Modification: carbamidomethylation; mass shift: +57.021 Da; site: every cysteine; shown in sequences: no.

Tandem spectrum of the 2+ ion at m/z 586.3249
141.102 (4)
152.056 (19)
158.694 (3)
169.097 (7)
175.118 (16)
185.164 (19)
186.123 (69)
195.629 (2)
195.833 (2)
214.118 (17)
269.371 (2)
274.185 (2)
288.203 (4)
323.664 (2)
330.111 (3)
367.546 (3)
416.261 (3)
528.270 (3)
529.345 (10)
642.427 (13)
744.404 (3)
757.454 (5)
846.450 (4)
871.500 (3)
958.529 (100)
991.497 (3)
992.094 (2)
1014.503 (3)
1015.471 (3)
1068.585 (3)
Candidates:
1. NVSNDLLQLR - 99%
Molecular formula: C49H86N16O17
Monoisotopic mass: 1170.6357 Da
Intensity explained: 72%
Cleavages seen: 8 of 9
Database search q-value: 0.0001
Organism: Caenorhabditis elegans
Measured neutral mass: 1170.635 Da
Order not shown by the fragments: N1-V2
Ion assignments: 175.118 [y1], 186.123 [a2], 214.118 [b2], 288.203 [y2], 416.261 [y3], 529.345 [y4], 642.427 [y5], 757.454 [y6], 871.500 [y7], 958.529 [y8]

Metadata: The sample was prepared from Caenorhabditis elegans. Sample details: material: whole worm lysate, RNA bait pulldown; time: gravid adult; medium: NGM plates with E. coli HB101. Cleaved with trypsin. Instrument | Q Exactive. The peak lists were processed by MaxQuant, which moves fragments of known charge to their 1+ m/z.